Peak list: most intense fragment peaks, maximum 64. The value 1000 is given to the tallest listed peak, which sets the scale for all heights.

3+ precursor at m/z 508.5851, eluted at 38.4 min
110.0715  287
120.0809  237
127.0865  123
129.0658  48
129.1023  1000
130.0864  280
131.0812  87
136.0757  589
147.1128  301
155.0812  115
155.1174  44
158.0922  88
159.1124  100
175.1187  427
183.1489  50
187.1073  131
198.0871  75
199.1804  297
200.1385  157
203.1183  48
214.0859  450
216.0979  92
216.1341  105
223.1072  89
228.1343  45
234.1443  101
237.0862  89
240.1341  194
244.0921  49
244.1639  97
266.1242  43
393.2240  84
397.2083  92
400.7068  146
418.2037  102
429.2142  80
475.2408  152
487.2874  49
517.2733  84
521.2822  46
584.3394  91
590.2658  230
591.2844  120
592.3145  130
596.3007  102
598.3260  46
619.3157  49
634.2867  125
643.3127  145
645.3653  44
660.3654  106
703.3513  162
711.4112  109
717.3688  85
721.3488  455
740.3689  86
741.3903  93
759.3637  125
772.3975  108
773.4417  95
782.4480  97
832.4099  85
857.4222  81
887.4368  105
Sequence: EKLEHQYAQSYK
Certainty: probable
Modifications: none
Formula: C68H102N18O22
Mass error: -5.3 ppm
Matched intensity: 33%
From protein: Nuclear distribution protein nudE-like 1 (Ndel1, Q9ERR1)
Residues: 81-92
Species: Mus musculus
Measured neutral mass: 1522.733 Da
Residues the ladder does not order: E1-H5, A8-Q9, S10-Y11
Fragment matches: 110.0715 [imm(H)]; 129.1023 [y1-H2O+]; 130.0864 [y1-NH3+]; 136.0757 [imm(Y)]; 147.1128 [y1+]; 240.1341 [b2-H2O+]; 397.2083 [y3+]; 596.3007 [y5+]; 619.3157 [b5-H2O+]; 759.3637 [y6+]; 887.4368 [y7+]

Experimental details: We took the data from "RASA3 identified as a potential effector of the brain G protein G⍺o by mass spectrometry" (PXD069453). The material is from Mus musculus. Recorded for this sample: material: whole brain lysate immunoprecipitate; treatment: control IgG IP; extract: gel plug in-gel tryptic digest. The proteins had been digested by trypsin. Acquisition: HCD on Q Exactive Plus.